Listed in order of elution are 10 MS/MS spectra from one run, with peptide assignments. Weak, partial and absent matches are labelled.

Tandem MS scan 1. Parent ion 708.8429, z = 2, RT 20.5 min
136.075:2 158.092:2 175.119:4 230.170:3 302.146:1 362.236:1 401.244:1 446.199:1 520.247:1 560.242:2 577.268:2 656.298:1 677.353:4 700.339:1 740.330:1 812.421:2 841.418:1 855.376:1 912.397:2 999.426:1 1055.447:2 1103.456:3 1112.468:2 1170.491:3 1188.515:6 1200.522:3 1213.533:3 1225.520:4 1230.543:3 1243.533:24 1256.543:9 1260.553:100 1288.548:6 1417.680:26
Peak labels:
m/z 175.12: y1+
m/z 520.25: y6+
m/z 577.27: y7+
m/z 740.33: y8+
m/z 1055.45: y13+
m/z 362.24: b1+
m/z 677.35: b6+
m/z 158.09: y1-NH3+
m/z 302.15: y3-NH3+
m/z 560.24: y7-NH3+
m/z 401.24: b2-H2O+
m/z 136.08: immonium Y
Best match: (tmtpro)-GGSGGGYGSGGGSR (prob. 90%)

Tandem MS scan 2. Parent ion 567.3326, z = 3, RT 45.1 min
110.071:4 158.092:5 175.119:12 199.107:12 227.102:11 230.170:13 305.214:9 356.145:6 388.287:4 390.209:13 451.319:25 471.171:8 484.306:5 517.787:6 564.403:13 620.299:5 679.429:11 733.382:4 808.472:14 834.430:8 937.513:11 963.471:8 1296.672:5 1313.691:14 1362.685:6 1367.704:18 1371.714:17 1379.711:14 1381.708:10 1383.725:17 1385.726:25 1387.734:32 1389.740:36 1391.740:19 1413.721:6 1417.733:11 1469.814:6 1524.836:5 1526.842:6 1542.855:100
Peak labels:
m/z 175.12: y1+
m/z 390.21: y4+
m/z 620.30: y6+
m/z 733.38: y7+
m/z 834.43: y8+
m/z 963.47: y9+
m/z 484.31: b3++
m/z 158.09: y1-NH3+
m/z 305.21: tag ion
Best match: (tmtpro)-K(tmtpro)ETITESAGR (prob. 90%)

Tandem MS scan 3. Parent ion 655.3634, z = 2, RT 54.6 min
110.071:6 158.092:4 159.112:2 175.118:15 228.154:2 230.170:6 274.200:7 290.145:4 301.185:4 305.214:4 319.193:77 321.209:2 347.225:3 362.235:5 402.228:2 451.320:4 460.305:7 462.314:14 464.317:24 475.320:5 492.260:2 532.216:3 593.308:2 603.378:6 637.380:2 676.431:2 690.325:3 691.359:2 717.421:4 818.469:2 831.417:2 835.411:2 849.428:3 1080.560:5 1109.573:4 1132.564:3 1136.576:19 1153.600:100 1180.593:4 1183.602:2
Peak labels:
m/z 175.12: y1+
m/z 492.26: y4+
m/z 593.31: y5+
m/z 835.41: y7+
m/z 362.24: b1+
m/z 475.32: b2+
m/z 603.38: b3+
m/z 717.42: b4+
m/z 818.47: b5+
m/z 158.09: y1-NH3+
m/z 690.33: y6-NH3+
m/z 305.21: tag ion
Best match: (tmtpro)-GLQNTMSVR (prob. 90%)

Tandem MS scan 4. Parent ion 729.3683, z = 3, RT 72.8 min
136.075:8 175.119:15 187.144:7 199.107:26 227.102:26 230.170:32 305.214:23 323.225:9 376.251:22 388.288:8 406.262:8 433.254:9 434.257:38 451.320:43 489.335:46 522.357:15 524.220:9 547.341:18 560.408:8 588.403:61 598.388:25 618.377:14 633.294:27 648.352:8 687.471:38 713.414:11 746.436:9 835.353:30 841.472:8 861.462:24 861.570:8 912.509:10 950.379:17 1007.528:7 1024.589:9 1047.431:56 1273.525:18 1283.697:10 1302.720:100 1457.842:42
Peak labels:
m/z 175.12: y1+
m/z 633.29: y5+
m/z 835.35: y7+
m/z 950.38: y8+
m/z 1047.43: y9+
m/z 524.22: y9++
m/z 1273.53: y11+
m/z 376.25: b1+
m/z 489.34: b2+
m/z 588.40: b3+
m/z 687.47: b4+
m/z 560.41: a3+
m/z 305.21: tag ion
Best match: (tmtpro)-ALVVPEPEPDSDSNQER (prob. 99%)
Looks chimeric with: (tmtpro)-EIAQDFK(tmtpro), 2+, precursor 729.93. Ions: y1+ 451.32, b2+ 547.34, y2+ 598.39, b3+ 618.38, y3+ 713.41, b4+ 746.44, y4+ 841.47, b5+ 861.46, y5+ 912.51

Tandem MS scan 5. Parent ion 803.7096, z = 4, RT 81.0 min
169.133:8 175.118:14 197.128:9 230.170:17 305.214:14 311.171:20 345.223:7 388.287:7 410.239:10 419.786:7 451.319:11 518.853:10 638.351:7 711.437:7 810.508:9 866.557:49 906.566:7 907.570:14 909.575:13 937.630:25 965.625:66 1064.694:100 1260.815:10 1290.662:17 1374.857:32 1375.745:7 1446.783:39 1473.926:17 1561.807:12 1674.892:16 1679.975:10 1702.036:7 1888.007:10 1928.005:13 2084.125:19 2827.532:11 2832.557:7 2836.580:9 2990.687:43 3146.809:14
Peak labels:
m/z 175.12: y1+
m/z 345.22: y3+
m/z 906.57: y5+
m/z 866.56: b2+
m/z 965.63: b3+
m/z 1064.69: b4+
m/z 1260.82: b6+
m/z 1374.86: b7+
m/z 1473.93: b8+
m/z 1702.04: b10+
m/z 1375.75: y9-CH4SO+
m/z 1446.78: y10-CH4SO+
m/z 1561.81: y11-CH4SO+
m/z 1674.89: y12-CH4SO+
m/z 1888.01: y14-CH4SO+
m/z 2084.13: y16-CH4SO+
m/z 937.63: a3+
m/z 169.13: int(VP-CO)
m/z 197.13: int(VP)
m/z 311.17: int(PVN)
m/z 410.24: int(VPVN)
m/z 638.35: int(PVNVLD)
m/z 305.21: tag ion
Best match: (tmtpro)-K(tmtpro)EVVPVNVLDAQEEM(ox)K(tmtpro)EVAR (prob. 99%)

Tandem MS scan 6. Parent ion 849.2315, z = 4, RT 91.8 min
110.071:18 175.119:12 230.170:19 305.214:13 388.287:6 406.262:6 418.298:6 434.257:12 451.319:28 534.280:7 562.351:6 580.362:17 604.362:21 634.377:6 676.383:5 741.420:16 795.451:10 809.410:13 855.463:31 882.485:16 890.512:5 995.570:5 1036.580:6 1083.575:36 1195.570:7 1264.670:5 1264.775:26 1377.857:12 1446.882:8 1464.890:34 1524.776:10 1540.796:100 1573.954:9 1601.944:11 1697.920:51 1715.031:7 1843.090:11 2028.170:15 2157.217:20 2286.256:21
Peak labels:
m/z 451.32: y1+
m/z 580.36: y2+
m/z 795.45: y4+
m/z 882.49: y5+
m/z 995.57: y6+
m/z 418.30: b1+
m/z 1264.78: b6+
m/z 1377.86: b7+
m/z 1464.89: b8+
m/z 1601.94: b9+
m/z 1715.03: b10+
m/z 1843.09: b11+
m/z 2028.17: b13+
m/z 2157.22: b14+
m/z 2286.26: b15+
m/z 562.35: y2-H2O+
m/z 1446.88: b8-H2O+
m/z 1573.95: a9+
m/z 110.07: immonium H
m/z 305.21: tag ion
Best match: (tmtpro)-LK(tmtpro)EGLDISHLQGQEELLSSQEK(tmtpro) (prob. 99%)

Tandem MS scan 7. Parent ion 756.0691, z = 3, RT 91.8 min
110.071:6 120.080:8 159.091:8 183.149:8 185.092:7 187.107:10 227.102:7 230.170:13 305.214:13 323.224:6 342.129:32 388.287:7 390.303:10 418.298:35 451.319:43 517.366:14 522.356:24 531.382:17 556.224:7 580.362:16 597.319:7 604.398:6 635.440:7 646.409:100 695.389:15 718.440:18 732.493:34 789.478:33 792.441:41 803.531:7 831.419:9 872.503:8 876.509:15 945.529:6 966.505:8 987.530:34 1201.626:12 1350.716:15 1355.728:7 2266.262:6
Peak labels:
m/z 451.32: y1+
m/z 580.36: y2+
m/z 695.39: y3+
m/z 792.44: y4+
m/z 966.51: y6+
m/z 418.30: b1+
m/z 531.38: b2+
m/z 646.41: b3+
m/z 872.50: b5+
m/z 987.53: b6+
m/z 1201.63: b8+
m/z 390.30: a1+
m/z 185.09: int(SP)
m/z 187.11: int(VS)
m/z 227.10: int(PE)
m/z 342.13: int(DPE)
m/z 556.22: int(PEDVD)
m/z 305.21: tag ion
Best match: (tmtpro)-LLDPEDVDVSSPDEK(tmtpro) (prob. 99%)

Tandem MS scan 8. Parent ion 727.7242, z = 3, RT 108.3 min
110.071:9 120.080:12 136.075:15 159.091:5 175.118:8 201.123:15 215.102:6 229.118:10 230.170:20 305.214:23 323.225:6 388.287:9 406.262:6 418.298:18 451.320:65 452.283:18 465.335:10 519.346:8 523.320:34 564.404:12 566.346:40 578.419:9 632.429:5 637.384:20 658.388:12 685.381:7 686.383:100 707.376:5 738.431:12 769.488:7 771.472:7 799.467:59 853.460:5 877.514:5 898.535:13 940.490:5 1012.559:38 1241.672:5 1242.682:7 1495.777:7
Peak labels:
m/z 451.32: y1+
m/z 566.35: y2+
m/z 637.38: y3+
m/z 738.43: y4+
m/z 853.46: y5+
m/z 940.49: y6+
m/z 1495.78: y11+
m/z 452.28: b1+
m/z 523.32: b2+
m/z 686.38: b3+
m/z 799.47: b4+
m/z 898.54: b5+
m/z 1241.67: b8+
m/z 658.39: a3+
m/z 771.47: a4+
m/z 201.12: int(DL-CO)
m/z 215.10: int(VD)
m/z 229.12: int(DL)
m/z 120.08: immonium F
m/z 136.08: immonium Y
m/z 305.21: tag ion
m/z 1242.68: b8+ iso1
Best match: (tmtpro)-FAYIVDLDSDTADK(tmtpro) (prob. 99%)

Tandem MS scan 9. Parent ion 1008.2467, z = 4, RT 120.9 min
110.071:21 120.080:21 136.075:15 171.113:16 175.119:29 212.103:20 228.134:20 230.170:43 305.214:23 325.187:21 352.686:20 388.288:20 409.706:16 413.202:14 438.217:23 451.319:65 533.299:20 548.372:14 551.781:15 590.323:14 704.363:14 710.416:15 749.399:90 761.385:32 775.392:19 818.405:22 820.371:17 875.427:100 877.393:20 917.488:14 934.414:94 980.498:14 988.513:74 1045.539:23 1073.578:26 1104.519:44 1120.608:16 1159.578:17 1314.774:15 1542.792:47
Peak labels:
m/z 175.12: y1+
m/z 590.32: y4+
m/z 704.36: y6+
m/z 352.69: y6++
m/z 761.39: y7+
m/z 818.41: y8+
m/z 409.71: y8++
m/z 120.08: immonium F
m/z 305.21: tag ion
Best match: (tmtpro)-GGEQAIK(tmtpro)EGGAGGGFGSPMDIFDMFFGGGGRMQR (prob. 60%)

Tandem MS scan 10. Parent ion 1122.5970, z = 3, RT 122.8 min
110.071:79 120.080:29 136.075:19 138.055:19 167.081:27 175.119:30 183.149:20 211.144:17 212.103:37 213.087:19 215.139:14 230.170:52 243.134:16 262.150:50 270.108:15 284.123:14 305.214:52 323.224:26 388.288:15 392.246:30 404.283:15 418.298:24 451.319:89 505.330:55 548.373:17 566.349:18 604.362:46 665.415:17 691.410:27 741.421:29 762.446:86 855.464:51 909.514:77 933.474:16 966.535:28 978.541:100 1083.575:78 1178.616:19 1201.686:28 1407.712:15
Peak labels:
m/z 451.32: y1+
m/z 566.35: y2+
m/z 665.42: y3+
m/z 978.54: y6+
m/z 392.25: b1+
m/z 505.33: b2+
m/z 691.41: b3+
m/z 762.45: b4+
m/z 909.51: b5+
m/z 966.54: b6+
m/z 1178.62: b8+
m/z 1407.71: b11+
m/z 183.15: int(LP-CO)
m/z 211.14: int(LP)
m/z 212.10: int(PN)
m/z 213.09: int(PD)
m/z 215.14: int(TL)
m/z 270.11: int(GPD)
m/z 284.12: int(PDA)
m/z 120.08: immonium F
m/z 305.21: tag ion
Best match: (tmtpro)-SIWAFGPDATGPNILVDDTLPSEVDK(tmtpro) (prob. 90%)

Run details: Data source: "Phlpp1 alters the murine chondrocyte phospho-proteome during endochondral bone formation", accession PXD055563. Source organism: Mus musculus. The proteins were cleaved with trypsin. The instrument in this experiment was Orbitrap Fusion Lumos.